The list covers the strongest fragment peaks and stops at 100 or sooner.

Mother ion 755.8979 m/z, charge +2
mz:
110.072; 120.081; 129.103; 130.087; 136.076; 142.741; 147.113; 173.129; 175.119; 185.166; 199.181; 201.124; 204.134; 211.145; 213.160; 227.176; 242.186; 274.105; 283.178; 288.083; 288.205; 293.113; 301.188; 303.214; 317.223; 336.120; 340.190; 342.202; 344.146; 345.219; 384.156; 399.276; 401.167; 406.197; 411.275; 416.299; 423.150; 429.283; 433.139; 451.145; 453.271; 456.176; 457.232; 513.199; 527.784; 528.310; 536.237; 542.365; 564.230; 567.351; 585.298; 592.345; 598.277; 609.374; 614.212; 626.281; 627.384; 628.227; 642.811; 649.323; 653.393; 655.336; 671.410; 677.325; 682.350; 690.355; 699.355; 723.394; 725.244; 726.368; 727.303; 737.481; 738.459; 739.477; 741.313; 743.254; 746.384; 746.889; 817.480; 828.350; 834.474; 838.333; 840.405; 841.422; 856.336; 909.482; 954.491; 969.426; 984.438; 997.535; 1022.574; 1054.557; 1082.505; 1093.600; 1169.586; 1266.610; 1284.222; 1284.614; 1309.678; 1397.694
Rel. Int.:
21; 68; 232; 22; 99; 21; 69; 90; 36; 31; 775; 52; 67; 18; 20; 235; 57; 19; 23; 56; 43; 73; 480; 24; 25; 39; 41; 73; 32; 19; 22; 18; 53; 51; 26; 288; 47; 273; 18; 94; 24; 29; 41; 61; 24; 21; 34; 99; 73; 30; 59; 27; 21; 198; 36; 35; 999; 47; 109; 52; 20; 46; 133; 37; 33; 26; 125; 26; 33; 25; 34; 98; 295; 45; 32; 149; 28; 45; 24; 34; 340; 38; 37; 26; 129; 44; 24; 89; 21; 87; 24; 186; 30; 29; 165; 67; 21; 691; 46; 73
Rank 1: IIDDGYYEIKPGK, very high
Formula: C70H107N15O22; Monoisotopic mass: 1509.7715 Da; Precursor error: +6.4 ppm; Explained intensity: 59%; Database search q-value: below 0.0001; Source protein: Conserved hypothetical archaeal protein (MMP1720, Q6LWI9); Observed mass: 1509.781 Da; Order not fixed by the main ion series: none
Annotation: 199.181 a2 | 1284.614 y11 | 301.188 y3 | 834.474 y7 | 429.283 y4 | 227.176 b2 | 129.103 y1-H2O | 1054.557 y9 | 1169.586 y10 | 671.410 y6 | 699.355 y12 2+ | 642.811 y11 2+ | 542.365 y5 | 136.076 imm Y | 451.145 int(DDGY) | 969.426 b8 | 997.535 y8 | 293.113 int(YE) | 342.202 b3 | 1397.694 y12 | 147.113 y1 | 204.134 y2 | 1266.610 y11-H2O | 513.199 int(GYYE) | 585.298 y10 2+ | 242.186 int(IK) | 288.083 int(DDG) | 401.167 int(IDDG) | 649.323 a6 | 406.197 int(YEI) | 746.889 parent-H2O 2+ | 457.232 b4 | 336.120 int(DGY) | 677.325 b6 | 344.146 int(IDD) | 1082.505 b9 | 456.176 int(YYE) | 690.355 y12-H2O 2+ | 411.275 y4-H2O | 527.784 y9 2+ | 283.178 y3-H2O | 130.087 y1-NH3 | 384.156 int(GYY) | 653.393 y6-H2O

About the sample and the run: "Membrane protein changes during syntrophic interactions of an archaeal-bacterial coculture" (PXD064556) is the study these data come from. The study covers Nitratidesulfovibrio vulgaris str. Hildenborough and Methanococcus maripaludis S2. Sample conditions: treatment: monoculture; material: whole cells; medium: CCMA medium, anaerobic, 37 °C; time: stationary phase. enzyme=trypsin. Spectra were recorded on Orbitrap Exploris 480 using HCD fragmentation.